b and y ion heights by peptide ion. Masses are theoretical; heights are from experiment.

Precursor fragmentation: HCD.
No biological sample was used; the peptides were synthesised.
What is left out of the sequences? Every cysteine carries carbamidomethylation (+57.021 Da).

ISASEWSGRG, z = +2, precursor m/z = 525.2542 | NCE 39
[201.123,25] <b2>;
[232.140,2] <y2>;
[272.160,1] <b3>;
[281.640,1] <y5(2+)>;
[289.162,11] <y3>;
[376.194,36] <y4>;
[425.196,1] <y8(2+)>;
[562.273,72] <y5>;
[691.316,26] <y6>;
[761.346,2] <b7>;
[778.348,60] <y7>;
[849.385,68] <y8>;
[936.417,100] <y9>

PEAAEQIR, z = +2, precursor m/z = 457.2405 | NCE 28
[175.119,8] <y1>;
[227.103,49] <b2>;
[288.203,2] <y2>;
[298.140,16] <b3>;
[369.177,4] <b4>;
[416.262,6] <y3>;
[498.219,1] <b5>;
[545.304,13] <y4>;
[616.341,27] <y5>;
[626.278,2] <b6>;
[687.378,100] <y6>;
[816.421,49] <y7>

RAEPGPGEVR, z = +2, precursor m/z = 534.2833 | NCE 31
[175.119,23] <y1>;
[228.146,4] <b2>;
[274.187,100] <y2>;
[333.172,2] <b7(2+)>;
[356.193,3] <y7(2+)>;
[357.188,47] <b3>;
[397.693,2] <b8(2+)>;
[454.241,1] <b4>;
[511.262,9] <b5>;
[557.304,3] <y5>;
[614.326,3] <y6>;
[665.337,7] <b7>;
[711.378,54] <y7>;
[794.379,91] <b8>;
[840.421,5] <y8>;
[893.448,16] <b9>;
[911.458,14] <y9>

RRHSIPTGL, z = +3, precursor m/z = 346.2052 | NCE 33
[132.102,100] <y1>;
[157.108,2] <b2(2+)>;
[189.123,48] <y2>;
[225.638,7] <b3(2+)>;
[269.154,69] <b4(2+)>;
[290.171,2] <y3>;
[313.210,10] <b2>;
[325.696,86] <b5(2+)>;
[374.222,32] <b6(2+)>;
[387.224,2] <y4>;
[424.746,25] <b7(2+)>;
[450.268,3] <b3>;
[453.257,31] <b8(2+)>;
[537.300,8] <b4>;
[650.385,18] <b5>;
[747.437,1] <b6>;
[848.485,1] <b7>

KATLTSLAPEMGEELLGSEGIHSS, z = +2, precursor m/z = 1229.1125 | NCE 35
[200.139,32] <b2>;
[301.187,23] <b3>;
[330.141,94] <y3>;
[414.271,31] <b4>;
[500.246,41] <y5>;
[515.319,16] <b5>;
[602.351,31] <b6>;
[715.435,37] <b7>;
[716.321,23] <y7>;
[773.342,72] <y8>;
[786.472,100] <b8>;
[886.427,33] <y9>;
[999.511,23] <y10>;
[1022.481,17] <y20(2+)>;
[1143.608,15] <b11>;
[1314.617,22] <y13>

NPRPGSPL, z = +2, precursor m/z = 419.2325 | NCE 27
[132.102,1] <y1>;
[212.103,1] <b2>;
[229.155,100] <y2>;
[305.159,5] <b6(2+)>;
[316.187,4] <y3>;
[353.685,7] <b7(2+)>;
[362.211,17] <y7(2+)>;
[368.204,16] <b3>;
[465.257,1] <b4>;
[470.261,15] <y5>;
[522.278,4] <b5>;
[609.310,91] <b6>;
[626.362,7] <y6>;
[706.363,1] <b7>;
[723.415,11] <y7>

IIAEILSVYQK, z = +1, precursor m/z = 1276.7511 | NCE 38
[147.113,5] <y1>;
[227.175,54] <b2>;
[275.171,12] <y2>;
[298.213,45] <b3>;
[427.255,100] <b4>;
[438.235,20] <y3>;
[537.303,9] <y4>;
[540.339,22] <b5>;
[624.335,8] <y5>;
[737.419,5] <y6>

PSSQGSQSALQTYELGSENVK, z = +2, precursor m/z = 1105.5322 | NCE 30
[147.113,22] <y1>;
[185.092,20] <b2>;
[360.224,29] <y3>;
[400.183,42] <b4>;
[489.267,17] <y4>;
[576.299,26] <y5>;
[633.320,100] <y6>;
[672.295,42] <b7>;
[746.404,58] <y7>;
[759.327,17] <b8>;
[830.364,32] <b9>;
[875.447,40] <y8>;
[943.448,37] <b10>;
[1038.510,55] <y9>;
[1071.506,22] <b11>;
[1139.558,97] <y10>;
[1267.616,60] <y11>;
[1380.701,65] <y12>;
[1451.738,38] <y13>;
[1538.770,41] <y14>;
[1810.882,19] <y17>

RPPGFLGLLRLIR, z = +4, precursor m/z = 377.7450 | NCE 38
[175.119,42] <y1>;
[254.161,35] <b2>;
[288.203,7] <y2>;
[335.740,9] <y5(2+)>;
[351.214,3] <b3>;
[363.208,4] <b7(2+)>;
[392.282,7] <y6(2+)>;
[401.287,14] <y3>;
[408.235,75] <b4>;
[420.793,100] <y7(2+)>;
[476.292,4] <b9(2+)>;
[477.335,33] <y8(2+)>;
[550.869,4] <y9(2+)>;
[555.304,36] <b5>;
[579.380,6] <y10(2+)>

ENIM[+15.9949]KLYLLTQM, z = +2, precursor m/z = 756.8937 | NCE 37
[150.058,47] <y1>;
[244.093,100] <b2>;
[278.117,49] <y2>;
[357.177,45] <b3>;
[379.165,30] <y3>;
[504.212,20] <b4>;
[632.307,16] <b5>;
[745.391,44] <b6>;
[908.455,35] <b7>;
[1021.539,17] <b8>

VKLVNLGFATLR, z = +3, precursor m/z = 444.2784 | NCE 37
[175.119,42] <y1>;
[228.171,11] <b2>;
[277.687,1] <b5(2+)>;
[288.203,15] <y2>;
[304.182,1] <y5(2+)>;
[341.255,9] <b3>;
[389.251,47] <y3>;
[440.323,3] <b4>;
[460.288,100] <y4>;
[554.366,11] <b5>;
[607.356,54] <y5>;
[664.378,61] <y6>;
[667.450,1] <b6>;
[724.472,5] <b7>;
[777.462,5] <y7>;
[891.505,4] <y8>;
[990.573,1] <y9>

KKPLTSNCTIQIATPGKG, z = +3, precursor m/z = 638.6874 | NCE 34
[129.102,100] <b2(2+)>;
[204.134,13] <y2>;
[257.197,9] <b2>;
[261.156,13] <y3>;
[322.192,2] <y7(2+)>;
[358.208,90] <y4>;
[385.232,2] <b7(2+)>;
[459.256,19] <y5>;
[465.247,2] <b8(2+)>;
[467.334,2] <b4>;
[515.771,4] <b9(2+)>;
[530.293,12] <y6>;
[568.382,3] <b5>;
[572.313,2] <b10(2+)>;
[573.303,2] <y11(2+)>;
[643.377,9] <y7>;
[769.457,2] <b7>;
[771.436,10] <y8>;
[884.520,2] <y9>;
[929.487,2] <b8>;
[985.568,2] <y10>;
[1030.535,3] <b9>;
[1143.619,2] <b10>

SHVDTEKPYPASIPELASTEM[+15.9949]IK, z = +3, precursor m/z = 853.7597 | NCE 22
[225.098,19] <b2>;
[324.167,12] <b3>;
[439.194,4] <b4>;
[567.789,89] <y10(2+)>;
[613.296,5] <b11(2+)>;
[624.331,7] <y11(2+)>;
[656.812,16] <b12(2+)>;
[713.354,93] <b13(2+)>;
[724.355,9] <y6>;
[751.892,8] <y14(2+)>;
[761.880,4] <b14(2+)>;
[795.392,15] <y7>;
[797.379,5] <b7>;
[826.402,13] <b15(2+)>;
[882.944,11] <b16(2+)>;
[908.476,8] <y8>;
[918.462,10] <b17(2+)>;
[1057.495,6] <b9>;
[1118.556,14] <y20(2+)>;
[1134.571,100] <y10>;
[1168.091,14] <y21(2+)>;
[1425.701,30] <b13>